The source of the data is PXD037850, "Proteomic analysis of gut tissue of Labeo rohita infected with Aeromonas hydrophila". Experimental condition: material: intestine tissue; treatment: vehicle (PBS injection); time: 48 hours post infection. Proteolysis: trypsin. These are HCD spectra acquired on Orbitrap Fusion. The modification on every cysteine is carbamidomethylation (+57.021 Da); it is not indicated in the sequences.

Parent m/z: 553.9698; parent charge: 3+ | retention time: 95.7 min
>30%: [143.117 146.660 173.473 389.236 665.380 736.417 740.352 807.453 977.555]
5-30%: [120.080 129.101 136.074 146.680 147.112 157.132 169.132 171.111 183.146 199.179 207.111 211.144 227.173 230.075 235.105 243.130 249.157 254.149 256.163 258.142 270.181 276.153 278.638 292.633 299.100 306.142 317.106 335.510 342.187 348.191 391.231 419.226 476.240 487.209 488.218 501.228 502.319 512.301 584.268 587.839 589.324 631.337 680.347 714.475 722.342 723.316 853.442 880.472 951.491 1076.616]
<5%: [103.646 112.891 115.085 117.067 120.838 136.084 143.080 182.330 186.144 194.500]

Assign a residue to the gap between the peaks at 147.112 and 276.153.
Difference 129.041, in line with glutamate (E) (residue mass 129.043).

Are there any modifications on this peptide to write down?
No modification to report.

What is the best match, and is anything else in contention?
GLNDSPVGLAAYILEK - confident

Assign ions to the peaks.
  143.117 a2
  807.453 y7
  736.417 y6
  389.236 y3
  665.380 y5
  977.555 y9
  740.352 b8
  136.074 Imm-Y
  171.111 b2
  502.319 y4
  487.209 b5
  230.075 int. ND
  276.153 y2
  147.112 y1
  419.226 int. LAAY
  129.101 y1-H2O
  258.142 y2-H2O
  306.142 int. AAY
  723.316 b8-NH3
  317.106 int. NDS
  722.342 b8-H2O
  199.179 int. IL-CO
  853.442 b9
  348.191 int. AYI
  254.149 int. PVG
  235.105 int. AY
  243.130 int. LE
  584.268 b6
  1076.616 y10
  256.163 int. LAA
  227.173 int. IL
  270.181 int. VGL
  207.111 int. AY-CO
  143.080 int. AA
  115.085 int. AA-CO

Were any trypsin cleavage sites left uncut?
No site was missed.